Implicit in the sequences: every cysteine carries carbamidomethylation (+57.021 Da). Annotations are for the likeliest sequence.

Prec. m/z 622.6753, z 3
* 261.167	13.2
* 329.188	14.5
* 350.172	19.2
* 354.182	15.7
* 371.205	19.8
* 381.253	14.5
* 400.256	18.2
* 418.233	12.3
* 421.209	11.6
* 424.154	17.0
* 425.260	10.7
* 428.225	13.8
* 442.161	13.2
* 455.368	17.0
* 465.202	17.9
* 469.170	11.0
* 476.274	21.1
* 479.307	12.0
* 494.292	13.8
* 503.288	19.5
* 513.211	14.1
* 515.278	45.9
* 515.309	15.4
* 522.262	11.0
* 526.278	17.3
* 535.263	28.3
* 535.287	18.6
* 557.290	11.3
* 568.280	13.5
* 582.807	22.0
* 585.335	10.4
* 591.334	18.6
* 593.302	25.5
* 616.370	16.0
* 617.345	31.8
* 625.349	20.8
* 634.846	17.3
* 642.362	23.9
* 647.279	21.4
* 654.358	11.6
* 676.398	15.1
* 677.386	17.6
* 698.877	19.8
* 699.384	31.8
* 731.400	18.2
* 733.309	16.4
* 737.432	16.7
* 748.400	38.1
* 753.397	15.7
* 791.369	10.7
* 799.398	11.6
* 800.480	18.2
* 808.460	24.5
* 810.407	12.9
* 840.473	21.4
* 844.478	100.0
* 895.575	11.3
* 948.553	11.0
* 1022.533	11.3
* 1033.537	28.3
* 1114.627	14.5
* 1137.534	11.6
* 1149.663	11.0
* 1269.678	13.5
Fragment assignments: 476.274 y4, 676.398 y6, 844.478 y8, 591.334 y11²⁺, 634.846 y12²⁺, 698.877 y14²⁺, 748.400 y15²⁺, 840.473 y17²⁺, 371.205 b3, 1022.533 b10, 526.278 y10-NH3²⁺, 582.807 y11-NH3²⁺, 654.358 y13-H2O²⁺, 699.384 y14²⁺ isotope
Proposed peptide: WALVAGSLSHPASLESLK
P(correct): 90%
Modified residues: none | Theoretical neutral mass: 1865.0047 Da | Share of listed intensity explained: 30% | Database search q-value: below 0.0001 | Protein: Apolipoprotein M (GSONMT00003889001, A0A060YST0) | Measured neutral mass: 1865.004 Da | Stretches of unproven order: A2-L3, A5-G6, L8-H10, P11-A12, S13-L14, E15-K18

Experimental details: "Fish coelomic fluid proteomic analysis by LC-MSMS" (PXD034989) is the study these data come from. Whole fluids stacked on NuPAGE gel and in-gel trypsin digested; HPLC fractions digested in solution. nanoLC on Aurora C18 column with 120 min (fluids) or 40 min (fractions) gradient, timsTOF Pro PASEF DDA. Proteolysis: trypsin. Instrument of acquisition: timsTOF Pro.